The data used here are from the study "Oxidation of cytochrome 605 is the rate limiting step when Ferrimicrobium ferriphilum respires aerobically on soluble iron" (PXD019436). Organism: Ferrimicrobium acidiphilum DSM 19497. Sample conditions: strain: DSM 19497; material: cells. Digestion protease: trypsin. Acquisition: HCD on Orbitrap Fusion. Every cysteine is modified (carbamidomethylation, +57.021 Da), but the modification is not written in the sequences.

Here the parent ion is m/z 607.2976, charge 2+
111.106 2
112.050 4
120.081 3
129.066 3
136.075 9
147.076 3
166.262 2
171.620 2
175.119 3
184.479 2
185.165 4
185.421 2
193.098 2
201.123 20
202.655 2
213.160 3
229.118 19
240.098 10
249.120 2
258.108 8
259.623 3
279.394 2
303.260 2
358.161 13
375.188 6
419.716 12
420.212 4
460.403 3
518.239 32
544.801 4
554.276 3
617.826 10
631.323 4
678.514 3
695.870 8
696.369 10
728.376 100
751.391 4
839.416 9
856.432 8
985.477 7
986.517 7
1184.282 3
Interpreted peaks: 175.119 is y_1 +R, 518.239 is y_4 +PMD, 631.323 is y_5 +I, 728.376 is y_6 +P, 856.432 is y_7 +Q, 985.477 is y_8 +E, 229.118 is b_2 +DL, 358.161 is b_3 +E, 839.416 is y_7-NH3, 419.716 is y_7-H2O++, 420.212 is y_7-NH3++, 201.123 is a_2, 240.098 is internal-EQ-H2O, 258.108 is internal-EQ
Suggested sequence: DLEQPIPMDR (prob. 0.99)
PTMs: none | Share of listed intensity explained: 68% | Observed mass: 1212.581 Da